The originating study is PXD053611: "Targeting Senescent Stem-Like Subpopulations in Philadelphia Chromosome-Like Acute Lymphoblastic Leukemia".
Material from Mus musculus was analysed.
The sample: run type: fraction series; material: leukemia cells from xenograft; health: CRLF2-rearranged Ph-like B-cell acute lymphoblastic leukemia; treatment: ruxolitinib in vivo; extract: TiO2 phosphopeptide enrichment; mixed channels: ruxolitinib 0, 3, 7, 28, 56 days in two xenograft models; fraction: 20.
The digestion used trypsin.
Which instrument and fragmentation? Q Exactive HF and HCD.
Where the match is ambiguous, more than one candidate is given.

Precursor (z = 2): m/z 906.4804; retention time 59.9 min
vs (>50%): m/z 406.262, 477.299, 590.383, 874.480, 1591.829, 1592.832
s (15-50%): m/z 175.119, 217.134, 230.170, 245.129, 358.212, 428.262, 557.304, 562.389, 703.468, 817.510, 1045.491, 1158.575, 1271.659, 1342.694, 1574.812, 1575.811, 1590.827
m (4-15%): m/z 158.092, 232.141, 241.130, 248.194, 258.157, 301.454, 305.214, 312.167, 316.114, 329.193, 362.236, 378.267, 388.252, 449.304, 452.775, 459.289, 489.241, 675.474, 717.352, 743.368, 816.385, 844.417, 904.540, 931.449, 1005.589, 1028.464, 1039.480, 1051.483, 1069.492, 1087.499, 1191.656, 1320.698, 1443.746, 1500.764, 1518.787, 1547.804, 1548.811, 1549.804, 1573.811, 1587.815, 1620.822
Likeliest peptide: (+304.21)-TALINSTGEEVAM(+15.99)R (prob. 99%)
Modifications: a TMTpro tag on the N-terminus and oxidation on M13; Error: +2.4 ppm; Bond coverage: 10 of 13; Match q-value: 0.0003; Organism: Mus musculus; Residues the ladder does not order: G8-E9, V11-M13
Peak labels: y1-NH3+ 158.092, y1+ 175.119, y2-CH4SO+ 258.157, whole tag 305.214, GEE internal 316.114, y3-CH4SO+ 329.193, a1+ 378.267, b1+ 406.262, y4-CH4SO+ 428.262, a2+ 449.304, b2-H2O+ 459.289, b2+ 477.299, y5-CH4SO+ 557.304, a3+ 562.389, b3+ 590.383, a4+ 675.474, b4+ 703.468, y7-CH4SO+ 743.368, b5+ 817.510, y8-CH4SO+ 844.417, prec-CH4SO++ 874.480, b6+ 904.540, y9-CH4SO+ 931.449, b7+ 1005.589, y10-CH4SO+ 1045.491, y11-CH4SO+ 1158.575, b9+ 1191.656, y12-CH4SO+ 1271.659, b10+ 1320.698, y13-CH4SO+ 1342.694, b13-NH3+ 1620.822